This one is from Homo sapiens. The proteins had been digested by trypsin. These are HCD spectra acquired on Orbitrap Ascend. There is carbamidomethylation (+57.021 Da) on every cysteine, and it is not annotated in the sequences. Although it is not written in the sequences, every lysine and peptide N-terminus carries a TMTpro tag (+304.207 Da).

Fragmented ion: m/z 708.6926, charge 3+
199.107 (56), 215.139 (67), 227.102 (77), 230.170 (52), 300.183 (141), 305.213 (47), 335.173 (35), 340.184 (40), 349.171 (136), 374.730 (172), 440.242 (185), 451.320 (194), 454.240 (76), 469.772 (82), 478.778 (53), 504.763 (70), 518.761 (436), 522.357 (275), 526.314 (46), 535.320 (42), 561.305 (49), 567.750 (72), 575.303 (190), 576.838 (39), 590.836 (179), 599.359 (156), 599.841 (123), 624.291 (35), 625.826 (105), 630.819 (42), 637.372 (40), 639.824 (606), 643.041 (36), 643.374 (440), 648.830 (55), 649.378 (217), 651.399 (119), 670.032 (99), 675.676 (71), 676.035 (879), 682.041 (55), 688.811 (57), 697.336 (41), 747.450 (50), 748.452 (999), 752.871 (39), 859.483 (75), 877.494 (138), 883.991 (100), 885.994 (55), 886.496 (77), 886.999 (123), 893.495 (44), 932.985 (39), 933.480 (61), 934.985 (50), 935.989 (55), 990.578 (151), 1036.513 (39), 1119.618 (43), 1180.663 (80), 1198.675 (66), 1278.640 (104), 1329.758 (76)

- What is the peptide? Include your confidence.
    S(+79.97)RS(+79.97)PLELEPEAK 99%

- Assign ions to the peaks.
  y1 = 451.320, y2 = 522.357, y3 = 651.399, y4 = 748.452, y4++ = 374.730, y5 = 877.494, y6 = 990.578, y7 = 1119.618, y9 = 1329.758, b6++ = 567.750, b7++ = 624.291, b8++ = 688.811, y5-H2O = 859.483, b3-H3PO4 = 697.336, b3-H3PO4++ = 349.171, b5-H3PO4++ = 454.240, b6-H3PO4 = 1036.513, b6-H3PO4++ = 518.761, b7-H3PO4++ = 575.303, b8-H3PO4 = 1278.640, b8-H3PO4++ = 639.824, b10-H3PO4++ = 752.871, parent-H3PO4+++ = 676.035, internal EP-CO = 199.107, internal EP = 227.102, internal PLE = 340.184, intact tag = 305.213

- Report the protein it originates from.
  DNA damage-binding protein 2 (DDB2, Q92466), residues 24 to 35.

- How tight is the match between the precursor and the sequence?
  The deviation from the calculated m/z of 708.6927 is -0.1 ppm.